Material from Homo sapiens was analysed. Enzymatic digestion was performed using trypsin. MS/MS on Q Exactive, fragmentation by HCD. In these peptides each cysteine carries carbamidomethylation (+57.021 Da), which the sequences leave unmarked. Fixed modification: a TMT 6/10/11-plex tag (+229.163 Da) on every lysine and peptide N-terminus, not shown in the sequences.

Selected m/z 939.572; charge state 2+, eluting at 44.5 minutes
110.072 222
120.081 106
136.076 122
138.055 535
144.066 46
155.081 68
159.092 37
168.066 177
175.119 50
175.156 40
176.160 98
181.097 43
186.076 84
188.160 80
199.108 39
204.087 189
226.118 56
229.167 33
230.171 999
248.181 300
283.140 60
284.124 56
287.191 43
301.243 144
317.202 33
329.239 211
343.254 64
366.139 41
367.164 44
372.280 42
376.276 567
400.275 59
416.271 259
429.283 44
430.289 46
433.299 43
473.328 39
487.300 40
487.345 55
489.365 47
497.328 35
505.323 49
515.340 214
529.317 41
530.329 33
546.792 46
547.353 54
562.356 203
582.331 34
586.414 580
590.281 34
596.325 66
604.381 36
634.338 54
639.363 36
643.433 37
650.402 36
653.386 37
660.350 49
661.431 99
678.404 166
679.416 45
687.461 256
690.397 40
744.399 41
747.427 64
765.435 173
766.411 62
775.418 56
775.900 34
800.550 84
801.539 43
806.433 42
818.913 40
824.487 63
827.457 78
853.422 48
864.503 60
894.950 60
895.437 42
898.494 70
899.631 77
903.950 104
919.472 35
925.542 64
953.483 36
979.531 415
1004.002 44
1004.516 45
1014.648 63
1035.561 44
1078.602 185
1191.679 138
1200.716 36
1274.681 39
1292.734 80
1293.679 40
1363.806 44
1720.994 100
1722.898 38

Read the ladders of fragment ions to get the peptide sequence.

The precursor m/z of 939.572 at charge 2+ translates to a neutral mass of 1877.129 Da.

y ladder from the C-terminus, baseline water + proton = 19.018:
y1 376.276: +357.258 = K(+229.16)
y2 489.365: +113.089 = L/I
y3 586.414: +97.049 = P
y4 687.461: +101.047 = T
y5 800.550: +113.089 = L/I
y7 1014.648: +214.098 = maybe D + V; order not shown
y(n) 1363.806: +349.158 = maybe W + Y; order not shown
MH+ minus the last y ion: 514.33 = a gap that this step does not resolve

b series, N-terminal end first, starting from the mass of a proton (1.007):
b1 329.239: +328.232 = V with the terminal +229.16
b2 416.271: +87.032 = S
b3 515.340: +99.069 = V
b4 678.404: +163.064 = Y
b5 765.435: +87.031 = S
b6 864.503: +99.068 = V
b7 979.531: +115.028 = D
b8 1078.602: +99.071 = V
b9 1191.679: +113.077 = L/I
b10 1292.734: +101.055 = T
The last b ion falls 567.39 short of MH+ minus water, which corresponds to a gap that this step does not resolve

The match is the peptide VSVYSVDVITPLK. Its calculated mass is 1877.128 Da. Note that the steps do not separate L from I.

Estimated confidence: 99%
Peak identities:
y1 +K	376.276
y2 +L	489.365
y3 +P	586.414
y4 +T	687.461
y5 +I	800.550
y7 +DV	1014.648
y10 +YSV	1363.806
b1 +V	329.239
b2 +S	416.271
b3 +V	515.340
b4 +Y	678.404
b5 +S	765.435
b6 +V	864.503
b7 +D	979.531
b8 +V	1078.602
b9 +I	1191.679
b10 +T	1292.734
b3-18	497.328
b5-18	747.427
a1	301.243
a3	487.345
Imm-Y	136.076
tag ion	230.171